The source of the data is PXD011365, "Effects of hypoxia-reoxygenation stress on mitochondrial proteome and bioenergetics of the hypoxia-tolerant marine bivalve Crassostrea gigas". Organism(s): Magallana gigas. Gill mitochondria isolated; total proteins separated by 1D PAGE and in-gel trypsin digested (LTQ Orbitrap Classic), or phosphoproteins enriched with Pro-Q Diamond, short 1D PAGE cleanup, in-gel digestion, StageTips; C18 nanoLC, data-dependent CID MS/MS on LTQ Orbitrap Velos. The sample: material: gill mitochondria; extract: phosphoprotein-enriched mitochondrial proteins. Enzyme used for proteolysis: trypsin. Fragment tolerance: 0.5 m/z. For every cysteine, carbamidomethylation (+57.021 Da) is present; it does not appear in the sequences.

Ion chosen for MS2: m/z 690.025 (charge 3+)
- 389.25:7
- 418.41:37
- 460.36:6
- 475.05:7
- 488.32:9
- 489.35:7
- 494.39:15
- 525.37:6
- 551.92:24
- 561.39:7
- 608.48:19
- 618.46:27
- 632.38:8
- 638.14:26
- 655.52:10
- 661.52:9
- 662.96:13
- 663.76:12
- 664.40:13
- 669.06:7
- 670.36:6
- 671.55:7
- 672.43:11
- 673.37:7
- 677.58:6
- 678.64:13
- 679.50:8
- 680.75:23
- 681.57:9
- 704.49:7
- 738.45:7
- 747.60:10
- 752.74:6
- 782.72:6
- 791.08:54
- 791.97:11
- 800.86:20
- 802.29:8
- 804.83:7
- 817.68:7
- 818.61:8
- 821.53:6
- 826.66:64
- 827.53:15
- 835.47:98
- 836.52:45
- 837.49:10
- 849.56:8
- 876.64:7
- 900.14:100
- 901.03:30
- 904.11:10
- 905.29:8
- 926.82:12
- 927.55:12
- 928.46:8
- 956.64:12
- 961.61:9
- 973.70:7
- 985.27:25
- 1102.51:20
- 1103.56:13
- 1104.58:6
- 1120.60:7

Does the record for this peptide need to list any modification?
No, none to report.

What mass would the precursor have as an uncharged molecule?
2067.053 Da, found by subtracting 1.00728 from the m/z and multiplying the difference by 3.

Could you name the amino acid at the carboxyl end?
Lysine, written K.

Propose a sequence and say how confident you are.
{"VGIFASEDSITLPEDPHIK": 0.99}

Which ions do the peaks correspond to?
[(418.41, "y7++"), (488.32, "b5"), (494.39, "y4"), (525.37, "y9++"), (608.48, "b12-H2O++"), (638.14, "y17+++"), (704.49, "b7"), (747.60, "y13++"), (791.08, "y14++"), (826.66, "y15++"), (835.47, "y7"), (900.14, "y16++"), (956.64, "y17++"), (961.61, "b18++"), (985.27, "y18++"), (1102.51, "b11-H2O"), (1103.56, "b11-H2O 13C"), (1120.60, "b11")]

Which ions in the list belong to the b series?
b5, b7, b11 and b18.

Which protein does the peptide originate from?
39S ribosomal protein L9, mitochondrial (CGI_10012755, K1P3R7), residues 91 to 109.

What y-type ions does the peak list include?
y4, y7, y9, y13, y14, y15, y16, y17 and y18.